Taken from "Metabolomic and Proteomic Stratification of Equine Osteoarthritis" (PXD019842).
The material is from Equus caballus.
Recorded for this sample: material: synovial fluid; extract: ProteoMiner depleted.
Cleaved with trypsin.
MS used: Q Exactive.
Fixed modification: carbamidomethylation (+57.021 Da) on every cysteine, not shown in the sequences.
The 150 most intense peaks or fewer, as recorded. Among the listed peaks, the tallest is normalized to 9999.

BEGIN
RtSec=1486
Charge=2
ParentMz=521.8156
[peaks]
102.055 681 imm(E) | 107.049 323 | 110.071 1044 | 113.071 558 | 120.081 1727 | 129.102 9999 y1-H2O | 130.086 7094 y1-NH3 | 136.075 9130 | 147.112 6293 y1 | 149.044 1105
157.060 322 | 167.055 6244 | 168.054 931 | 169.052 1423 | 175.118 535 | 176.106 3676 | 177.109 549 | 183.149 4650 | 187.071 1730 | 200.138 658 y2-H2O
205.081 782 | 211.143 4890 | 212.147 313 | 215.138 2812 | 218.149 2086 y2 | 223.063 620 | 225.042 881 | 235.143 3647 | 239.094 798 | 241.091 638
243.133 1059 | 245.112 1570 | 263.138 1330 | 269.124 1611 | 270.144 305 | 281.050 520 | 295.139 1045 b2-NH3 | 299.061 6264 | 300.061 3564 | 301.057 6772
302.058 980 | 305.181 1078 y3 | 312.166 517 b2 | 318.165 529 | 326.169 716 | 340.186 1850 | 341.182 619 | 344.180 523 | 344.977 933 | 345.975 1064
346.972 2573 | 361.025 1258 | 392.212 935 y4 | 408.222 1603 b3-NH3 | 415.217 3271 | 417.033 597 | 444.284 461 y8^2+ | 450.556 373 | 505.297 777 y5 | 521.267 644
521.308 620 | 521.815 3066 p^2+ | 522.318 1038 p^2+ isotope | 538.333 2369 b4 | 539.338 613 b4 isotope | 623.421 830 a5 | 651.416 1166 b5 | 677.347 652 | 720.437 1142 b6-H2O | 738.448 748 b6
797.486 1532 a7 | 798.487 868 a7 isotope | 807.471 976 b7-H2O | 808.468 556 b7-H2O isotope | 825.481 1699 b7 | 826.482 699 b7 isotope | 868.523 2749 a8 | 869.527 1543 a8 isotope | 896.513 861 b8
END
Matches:
1. (+26)-ERILLSSAK (40%)
Neutral mass: 1041.617 Da